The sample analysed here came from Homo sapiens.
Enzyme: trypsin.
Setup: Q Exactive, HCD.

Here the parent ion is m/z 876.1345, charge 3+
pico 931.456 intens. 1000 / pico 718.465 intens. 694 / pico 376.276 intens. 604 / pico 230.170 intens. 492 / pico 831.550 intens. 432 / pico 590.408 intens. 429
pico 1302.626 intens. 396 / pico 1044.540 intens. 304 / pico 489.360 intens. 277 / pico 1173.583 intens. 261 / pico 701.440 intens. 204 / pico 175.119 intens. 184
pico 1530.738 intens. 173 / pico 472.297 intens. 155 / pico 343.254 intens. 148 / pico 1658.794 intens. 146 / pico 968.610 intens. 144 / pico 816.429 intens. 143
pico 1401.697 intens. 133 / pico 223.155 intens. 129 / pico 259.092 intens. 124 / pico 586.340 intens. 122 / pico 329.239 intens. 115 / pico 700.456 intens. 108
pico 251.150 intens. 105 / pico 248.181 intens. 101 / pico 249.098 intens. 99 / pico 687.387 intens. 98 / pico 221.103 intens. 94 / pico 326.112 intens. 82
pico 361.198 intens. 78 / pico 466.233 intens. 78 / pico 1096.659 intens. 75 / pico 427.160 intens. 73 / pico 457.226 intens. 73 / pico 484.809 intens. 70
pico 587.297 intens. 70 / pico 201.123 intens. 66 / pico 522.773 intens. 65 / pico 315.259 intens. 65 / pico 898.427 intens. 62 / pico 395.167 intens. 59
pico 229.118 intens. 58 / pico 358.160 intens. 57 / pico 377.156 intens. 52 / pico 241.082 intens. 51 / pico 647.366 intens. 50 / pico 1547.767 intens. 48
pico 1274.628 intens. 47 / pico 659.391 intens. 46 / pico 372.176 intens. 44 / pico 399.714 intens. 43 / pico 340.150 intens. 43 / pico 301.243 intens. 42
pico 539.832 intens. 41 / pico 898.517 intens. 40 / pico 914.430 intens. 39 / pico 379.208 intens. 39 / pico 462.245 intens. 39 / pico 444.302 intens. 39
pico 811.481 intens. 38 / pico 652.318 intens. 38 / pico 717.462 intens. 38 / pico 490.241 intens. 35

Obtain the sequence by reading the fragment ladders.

Precursor (3+) at m/z 876.1345: neutral mass 2625.382 Da.

For the y series, read from the C-terminus and start from water plus a proton (19.018):
y1 376.276: +357.258 = K(+229.16)
y2 489.360: +113.084 = L/I
y3 590.408: +101.048 = T
y4 718.465: +128.057 = Q
y5 831.550: +113.085 = L/I
y6 968.610: +137.060 = H
y7 1096.659: +128.049 = Q
How far from the last y ion to MH+? 1529.73 = a stretch that the mass alone does not identify

b series | from N-terminus | start H+ (1.007):
b1 343.254: +342.247 = L/I with the terminal +229.16
b2 472.297: +129.043 = E
b3 586.340: +114.043 = N
b4 687.387: +101.047 = T
b5 816.429: +129.042 = E
b6 931.456: +115.027 = D
b7 1044.540: +113.084 = L/I
b8 1173.583: +129.043 = E
b9 1302.626: +129.043 = E
b10 1401.697: +99.071 = V
b11 1530.738: +129.041 = E
b12 1658.794: +128.056 = Q

The spectrum matches [TMT6plex]-LENTEDIEEVEQHIQTIK[TMT6plex], whose calculated mass is 2625.390 Da. The steps do not tell L from I, so the letters chosen there are not shown by the ladders.

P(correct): 99%
Peak labels:
- 931.456: b6
- 718.465: y4
- 376.276: y1
- 230.170: whole tag
- 831.550: y5
- 590.408: y3
- 1302.626: b9
- 1044.540: b7
- 489.360: y2
- 1173.583: b8
- 701.440: y4-NH3
- 1530.738: b11
- 472.297: b2
- 343.254: b1
- 1658.794: b12
- 968.610: y6
- 816.429: b5
- 1401.697: b10
- 223.155: int(HI-CO)
- 259.092: int(EE)
- 586.340: b3
- 700.456: y4-H2O
- 251.150: int(HI)
- 687.387: b4
- 1096.659: y7
- 484.809: y6++
- 201.123: int(DI-CO)
- 315.259: a1
- 898.427: b13++
- 395.167: int(EQH)
- 229.118: int(DI)
- 358.160: int(EDI)
- 377.156: int(EQH-H2O)
- 241.082: int(EE-H2O)
- 1274.628: a9
- 659.391: a4
- 372.176: int(IEE)
- 340.150: int(EDI-H2O)
- 539.832: y7-H2O++
- 914.430: b6-NH3
- 379.208: int(QHI)
- 444.302: a2